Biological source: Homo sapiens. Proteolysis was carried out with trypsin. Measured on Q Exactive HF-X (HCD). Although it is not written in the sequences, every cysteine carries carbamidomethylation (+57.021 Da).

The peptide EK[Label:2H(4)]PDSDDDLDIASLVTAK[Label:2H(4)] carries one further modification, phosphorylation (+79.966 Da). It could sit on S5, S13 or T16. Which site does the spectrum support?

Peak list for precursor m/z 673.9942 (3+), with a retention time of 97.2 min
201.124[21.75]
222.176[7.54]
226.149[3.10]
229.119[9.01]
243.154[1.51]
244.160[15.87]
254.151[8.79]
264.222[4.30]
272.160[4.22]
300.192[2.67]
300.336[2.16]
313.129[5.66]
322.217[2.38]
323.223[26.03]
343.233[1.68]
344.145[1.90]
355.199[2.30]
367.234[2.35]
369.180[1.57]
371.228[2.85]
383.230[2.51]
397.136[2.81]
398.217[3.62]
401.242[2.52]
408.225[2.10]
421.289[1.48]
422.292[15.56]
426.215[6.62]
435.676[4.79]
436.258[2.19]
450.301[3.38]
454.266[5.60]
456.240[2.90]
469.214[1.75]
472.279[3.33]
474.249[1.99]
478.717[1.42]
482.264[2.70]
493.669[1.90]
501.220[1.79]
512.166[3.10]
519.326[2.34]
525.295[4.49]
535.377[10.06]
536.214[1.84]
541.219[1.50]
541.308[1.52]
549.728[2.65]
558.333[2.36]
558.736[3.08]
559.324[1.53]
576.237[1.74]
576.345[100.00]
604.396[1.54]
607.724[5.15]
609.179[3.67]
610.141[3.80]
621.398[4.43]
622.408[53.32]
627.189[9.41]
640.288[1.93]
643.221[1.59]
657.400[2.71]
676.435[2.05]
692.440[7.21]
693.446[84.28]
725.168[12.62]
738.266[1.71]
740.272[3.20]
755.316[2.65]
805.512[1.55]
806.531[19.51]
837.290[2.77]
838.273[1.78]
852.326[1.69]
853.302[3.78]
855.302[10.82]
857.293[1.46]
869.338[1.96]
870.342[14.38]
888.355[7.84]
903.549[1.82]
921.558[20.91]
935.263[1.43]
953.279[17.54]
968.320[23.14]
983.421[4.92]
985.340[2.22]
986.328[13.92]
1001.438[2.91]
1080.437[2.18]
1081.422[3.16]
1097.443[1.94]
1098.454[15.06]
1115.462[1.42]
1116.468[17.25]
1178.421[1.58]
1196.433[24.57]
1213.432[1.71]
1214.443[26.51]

With the modification on S5 there is a fit to y6 at 622.408, y7 at 693.446 and b10 at 1214.443; with it on S13 there is not. What is seen for y6 at 622.408, y7 at 693.446 and b10 at 1214.443 fits S5 and does not fit T16. The position is S5, as in EK[Label:2H(4)]PDS[Phospho]DDDLDIASLVTAK[Label:2H(4)].

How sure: confident
Fragment ions: 222.176 y2; 323.223 y3; 422.292 y4; 535.377 y5; 622.408 y6; 693.446 y7; 806.531 y8; 921.558 y9; 474.249 b4; 986.328 b8; 493.669 b8 2+; 1214.443 b10; 607.724 b10 2+; 604.396 y6-H2O; 903.549 y9-H2O; 244.160 b2-H2O; 456.240 b4-H2O; 738.266 b6-H2O; 888.355 b8-H3PO4; 968.320 b8-H2O; 1001.438 b9-H3PO4; 501.220 b9-H3PO4 2+; 1116.468 b10-H3PO4; 1196.433 b10-H2O; 558.736 b10-H3PO4 2+; 201.124 internal-SL; 229.119 internal-DL; 254.151 internal-IAS-H2O; 272.160 internal-IAS; 300.192 internal-SLV; 344.145 internal-DDL; 371.228 internal-ASLV; 401.242 internal-SLVT; 610.141 internal-PDS[Phospho]DD; 725.168 internal-PDS[Phospho]DDD